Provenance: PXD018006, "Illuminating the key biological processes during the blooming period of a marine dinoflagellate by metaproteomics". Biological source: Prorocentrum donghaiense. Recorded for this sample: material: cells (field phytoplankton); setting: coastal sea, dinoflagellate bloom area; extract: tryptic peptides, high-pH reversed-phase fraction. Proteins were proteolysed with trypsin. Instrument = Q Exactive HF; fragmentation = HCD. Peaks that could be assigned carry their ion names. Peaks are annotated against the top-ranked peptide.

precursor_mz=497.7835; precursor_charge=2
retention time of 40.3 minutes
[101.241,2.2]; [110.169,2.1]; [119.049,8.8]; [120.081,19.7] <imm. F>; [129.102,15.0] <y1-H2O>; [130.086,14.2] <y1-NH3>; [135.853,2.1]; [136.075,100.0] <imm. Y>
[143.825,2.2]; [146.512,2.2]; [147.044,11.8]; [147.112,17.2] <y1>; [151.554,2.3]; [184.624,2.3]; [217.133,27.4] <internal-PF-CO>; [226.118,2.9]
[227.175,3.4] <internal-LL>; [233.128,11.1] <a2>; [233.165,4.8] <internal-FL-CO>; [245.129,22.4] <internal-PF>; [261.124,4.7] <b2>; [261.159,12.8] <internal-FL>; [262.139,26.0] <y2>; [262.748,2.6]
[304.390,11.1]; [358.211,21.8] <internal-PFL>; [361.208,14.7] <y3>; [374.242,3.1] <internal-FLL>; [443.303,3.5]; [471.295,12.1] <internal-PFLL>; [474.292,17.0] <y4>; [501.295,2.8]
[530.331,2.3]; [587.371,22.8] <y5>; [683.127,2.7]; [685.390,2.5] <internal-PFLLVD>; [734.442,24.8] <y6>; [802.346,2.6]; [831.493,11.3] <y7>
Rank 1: YPFLLVDK
Match confidence: 99%
Other possibilities: none in contention
Mass error: -1.1 ppm
Cleavages seen: 7 of 7
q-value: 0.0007
Protein: 3-hydroxyacyl-[acyl-carrier-protein] dehydratase (PCOR1329_LOCUS24154, A0ABN9RXF0)
Residues: 159-166
Measured neutral mass: 993.552 Da
Stretches of unproven order: none